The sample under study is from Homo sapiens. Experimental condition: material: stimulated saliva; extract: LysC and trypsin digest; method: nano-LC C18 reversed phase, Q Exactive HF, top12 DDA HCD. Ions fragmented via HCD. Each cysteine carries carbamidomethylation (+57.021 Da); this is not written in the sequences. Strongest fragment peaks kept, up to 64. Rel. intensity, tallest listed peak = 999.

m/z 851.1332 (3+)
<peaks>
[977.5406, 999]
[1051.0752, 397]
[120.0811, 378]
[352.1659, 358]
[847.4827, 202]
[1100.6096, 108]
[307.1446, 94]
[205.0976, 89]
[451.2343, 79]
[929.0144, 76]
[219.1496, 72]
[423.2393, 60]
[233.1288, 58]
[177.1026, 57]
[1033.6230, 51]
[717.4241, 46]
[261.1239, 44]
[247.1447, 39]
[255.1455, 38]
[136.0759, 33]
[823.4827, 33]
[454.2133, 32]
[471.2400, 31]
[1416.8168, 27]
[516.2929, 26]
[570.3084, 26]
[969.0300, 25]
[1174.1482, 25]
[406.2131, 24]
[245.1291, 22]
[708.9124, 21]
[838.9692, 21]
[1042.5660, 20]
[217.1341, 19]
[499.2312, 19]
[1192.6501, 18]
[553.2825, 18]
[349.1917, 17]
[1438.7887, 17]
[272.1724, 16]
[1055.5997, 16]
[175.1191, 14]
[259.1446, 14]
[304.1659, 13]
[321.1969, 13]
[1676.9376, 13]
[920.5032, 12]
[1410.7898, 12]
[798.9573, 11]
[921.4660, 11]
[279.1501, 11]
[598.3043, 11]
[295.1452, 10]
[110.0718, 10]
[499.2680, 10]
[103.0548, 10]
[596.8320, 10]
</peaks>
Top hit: GFFVFPYPYPFRPLPPIPFPR
Probability correct: 99%
Theoretical neutral mass: 2550.3616 Da; Precursor error: +6.3 ppm; Explained intensity: 90%; Cleavages seen: 13 of 20; Source protein: Follicular dendritic cell secreted peptide (FDCSP, Q8NFU4); Residues whose order the peaks leave open: G1-F2, P10-R12, P13-L14, P15-I17, P18-F19
Annotation:
175.1191  y(1) +R
272.1724  y(2) +P
516.2929  y(4) +PF
823.4827  y(7) +PPI
1033.6230  y(9) +PL
717.4241  y(12) 2+ +PFR
798.9573  y(13) 2+ +Y
847.4827  y(14) 2+ +P
929.0144  y(15) 2+ +Y
977.5406  y(16) 2+ +P
1051.0752  y(17) 2+ +F
1100.6096  y(18) 2+ +V
1174.1482  y(19) 2+ +F
205.0976  b(2) +GF
352.1659  b(3) +F
451.2343  b(4) +V
598.3043  b(5) +F
255.1455  y(2)-NH3
499.2680  y(4)-NH3
1416.8168  y(12)-NH3
708.9124  y(12)-NH3 2+
1676.9376  y(14)-NH3
838.9692  y(14)-NH3 2+
920.5032  y(15)-NH3 2+
969.0300  y(16)-NH3 2+
1042.5660  y(17)-NH3 2+
177.1026  a(2)
423.2393  a(4)
570.3084  a(5)
217.1341  FP-CO internal
219.1496  FV-CO internal
233.1288  PY-CO internal
245.1291  FP internal
247.1447  FV internal
261.1239  PY internal
295.1452  FF internal
120.0811  imm. F
136.0759  imm. Y